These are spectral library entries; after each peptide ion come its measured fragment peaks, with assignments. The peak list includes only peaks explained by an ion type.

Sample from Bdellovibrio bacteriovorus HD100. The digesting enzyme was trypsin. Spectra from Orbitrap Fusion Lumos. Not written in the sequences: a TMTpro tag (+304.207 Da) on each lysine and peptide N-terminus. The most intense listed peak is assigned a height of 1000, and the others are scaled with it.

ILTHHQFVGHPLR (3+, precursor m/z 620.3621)
- 110.071	890 "imm H"
- 266.124	118 "HQ internal"
- 305.215	151 "whole tag"
- 368.228	149 "y3-NH3"
- 385.254	309 "y3"
- 390.303	175 "a1"
- 418.298	333 "b1"
- 453.776	162 "b5++"
- 517.807	278 "b6++"
- 531.381	355 "b2"
- 545.798	431 "y9++"
- 579.333	416 "y5"
- 591.342	122 "b7++"
- 614.323	127 "y10++"
- 614.420	230 "b3-H2O"
- 614.685	138 "prec-NH3+++"
- 632.428	499 "b3"
- 640.875	101 "b8++"
- 678.402	340 "y6"
- 741.495	303 "a4"
- 751.477	158 "b4-H2O"
- 769.487	513 "b4"
- 825.471	857 "y7"
- 936.508	146 "y8-NH3"
- 953.529	1000 "y8"
- 1090.582	291 "y9"
- 1227.655	104 "y10"
Confidence: 99%

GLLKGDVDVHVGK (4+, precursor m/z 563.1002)
- 110.071	340 "imm H"
- 209.139	73 "VH-CO internal"
- 237.134	152 "VH internal"
- 305.214	56 "whole tag"
- 336.202	27 "VHV internal"
- 362.236	21 "b1"
- 372.737	176 "y4++"
- 422.271	78 "y5++"
- 451.318	144 "y1"
- 475.318	91 "b2"
- 508.340	727 "y2"
- 510.856	94 "b4++"
- 548.328	72 "b10+++"
- 588.403	52 "b3"
- 596.879	226 "b6++"
- 607.408	433 "y3"
- 646.414	43 "b7++"
- 703.927	1000 "b8++"
- 744.467	67 "y4"
- 753.460	337 "b9++"
- 821.986	24 "b10++"
Confidence: 99%

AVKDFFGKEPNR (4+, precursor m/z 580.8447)
- 305.213	282 "whole tag"
- 369.186	226 "y3-NH3"
- 376.251	282 "b1"
- 386.213	1000 "y3"
- 511.827	813 "b4++"
- 515.260	118 "y4"
- 602.707	212 "b8+++"
- 645.721	468 "b9+++"
- 649.861	739 "y8++"
Confidence: 99%